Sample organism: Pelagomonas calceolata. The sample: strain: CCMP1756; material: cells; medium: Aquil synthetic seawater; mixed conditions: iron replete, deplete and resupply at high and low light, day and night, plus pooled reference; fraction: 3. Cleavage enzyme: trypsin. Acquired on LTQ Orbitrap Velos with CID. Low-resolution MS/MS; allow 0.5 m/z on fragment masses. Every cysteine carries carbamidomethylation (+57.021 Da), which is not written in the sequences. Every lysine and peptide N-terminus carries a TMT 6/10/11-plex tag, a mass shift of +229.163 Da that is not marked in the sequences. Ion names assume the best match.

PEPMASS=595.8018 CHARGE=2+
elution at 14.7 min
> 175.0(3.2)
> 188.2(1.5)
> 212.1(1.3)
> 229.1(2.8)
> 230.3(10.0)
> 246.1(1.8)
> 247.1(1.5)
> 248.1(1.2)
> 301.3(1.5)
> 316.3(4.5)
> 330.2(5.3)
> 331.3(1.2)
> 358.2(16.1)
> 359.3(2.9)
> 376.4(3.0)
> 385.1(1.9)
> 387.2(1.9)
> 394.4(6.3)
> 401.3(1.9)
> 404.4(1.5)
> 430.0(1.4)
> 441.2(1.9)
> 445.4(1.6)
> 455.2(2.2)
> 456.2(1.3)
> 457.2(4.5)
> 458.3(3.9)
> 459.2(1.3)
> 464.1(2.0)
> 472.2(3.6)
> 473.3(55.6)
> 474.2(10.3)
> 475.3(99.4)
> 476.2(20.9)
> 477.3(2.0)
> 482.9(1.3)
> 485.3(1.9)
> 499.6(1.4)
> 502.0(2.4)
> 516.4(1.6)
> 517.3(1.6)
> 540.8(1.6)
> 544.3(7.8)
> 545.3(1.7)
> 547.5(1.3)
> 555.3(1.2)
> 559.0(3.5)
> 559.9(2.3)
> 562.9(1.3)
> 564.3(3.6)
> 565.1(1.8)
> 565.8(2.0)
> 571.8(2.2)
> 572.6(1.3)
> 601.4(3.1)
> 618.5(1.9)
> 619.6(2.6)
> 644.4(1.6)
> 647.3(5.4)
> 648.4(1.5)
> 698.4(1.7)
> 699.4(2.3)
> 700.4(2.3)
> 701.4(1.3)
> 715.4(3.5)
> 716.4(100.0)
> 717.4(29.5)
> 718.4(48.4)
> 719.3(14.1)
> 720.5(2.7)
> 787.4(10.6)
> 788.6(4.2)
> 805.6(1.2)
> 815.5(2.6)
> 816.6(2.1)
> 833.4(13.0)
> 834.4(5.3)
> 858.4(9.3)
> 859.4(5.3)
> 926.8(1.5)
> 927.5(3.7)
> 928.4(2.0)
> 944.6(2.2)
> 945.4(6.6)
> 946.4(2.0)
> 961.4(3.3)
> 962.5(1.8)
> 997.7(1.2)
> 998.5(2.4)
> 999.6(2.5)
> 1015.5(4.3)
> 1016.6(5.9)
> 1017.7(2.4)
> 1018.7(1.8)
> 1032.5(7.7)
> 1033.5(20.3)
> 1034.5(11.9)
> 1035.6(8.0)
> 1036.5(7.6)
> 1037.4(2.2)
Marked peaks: 175.0 [y1] | 475.3 [y5] | 647.3 [y7] | 718.4 [y8] | 833.4 [y9] | 358.2 [b1] | 473.3 [b2] | 544.3 [b3] | 601.4 [b4] | 716.4 [b5] | 787.4 [b6] | 858.4 [b7] | 945.4 [b8] | 1016.6 [b9] | 316.3 [y3-NH3] | 457.2 [y5-H2O] | 700.4 [y8-H2O] | 455.2 [b2-H2O] | 927.5 [b8-H2O] | 998.5 [b9-H2O] | 330.2 [a1] | 359.3 [b1 isotope] | 474.2 [b2 isotope] | 476.2 [y5 isotope] | 545.3 [b3 isotope] | 648.4 [y7 isotope] | 701.4 [y8-H2O isotope] | 717.4 [b5 isotope] | 719.3 [y8 isotope] | 788.6 [b6 isotope] | 834.4 [y9 isotope] | 859.4 [b7 isotope] | 946.4 [b8 isotope] | 1017.7 [b9 isotope]
Putative peptide: QDAGDAASAR
Confidence in the match: 0.99
Modified residues: only the fixed ones
Elemental formula: C44[13C]4H80N15[15N]O19
Calculated monoisotopic mass: 1189.5890 Da
Matched intensity: 73%
Cleavages seen: 9 of 9
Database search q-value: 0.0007
Taxon: Pelagomonas calceolata
Measured neutral mass: 1189.589 Da
Residues the ladder does not order: none